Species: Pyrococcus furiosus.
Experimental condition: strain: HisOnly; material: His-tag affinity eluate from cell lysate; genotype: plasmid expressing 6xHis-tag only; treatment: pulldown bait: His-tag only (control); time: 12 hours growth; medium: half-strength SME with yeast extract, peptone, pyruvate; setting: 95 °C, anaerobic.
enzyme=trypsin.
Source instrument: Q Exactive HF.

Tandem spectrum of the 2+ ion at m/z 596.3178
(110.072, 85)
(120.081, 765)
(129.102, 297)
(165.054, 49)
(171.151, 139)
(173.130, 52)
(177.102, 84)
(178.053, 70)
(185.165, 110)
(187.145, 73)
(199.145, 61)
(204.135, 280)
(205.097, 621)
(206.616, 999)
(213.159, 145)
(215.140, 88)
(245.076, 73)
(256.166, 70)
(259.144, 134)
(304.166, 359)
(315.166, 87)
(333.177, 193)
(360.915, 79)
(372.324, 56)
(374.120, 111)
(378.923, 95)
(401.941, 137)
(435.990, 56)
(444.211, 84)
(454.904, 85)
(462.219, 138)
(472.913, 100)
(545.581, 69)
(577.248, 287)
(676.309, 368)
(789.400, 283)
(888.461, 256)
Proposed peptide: FGVVIVDEEGK
Chance of being right: 0.99
Alternatives: -
Monoisotopic mass: 1190.6183 Da; Precursor error: +2.3 ppm; Share of listed intensity explained: 68%; Bonds covered: 8 of 10; From protein: NDP-sugar synthase (PFDSM3638_04350, A0A5C0XPC4); Position in protein: 142-152; Precursor neutral mass: 1190.621 Da; Residues whose order the peaks leave open: F1-G2, G10-K11
Ions assigned:
ion	m/z
immonium F	120.081
y1-18	129.102
VV-28 internal	171.151
a2	177.102
VI-28 internal	185.165
VV internal	199.145
y2	204.135
b2	205.097
VI internal	213.159
DE internal	245.076
GVV internal	256.166
b3	304.166
y3-18	315.166
y3	333.177
DEE internal	374.120
y4-18	444.211
y4	462.219
y5	577.248
y6	676.309
y7	789.400
y8	888.461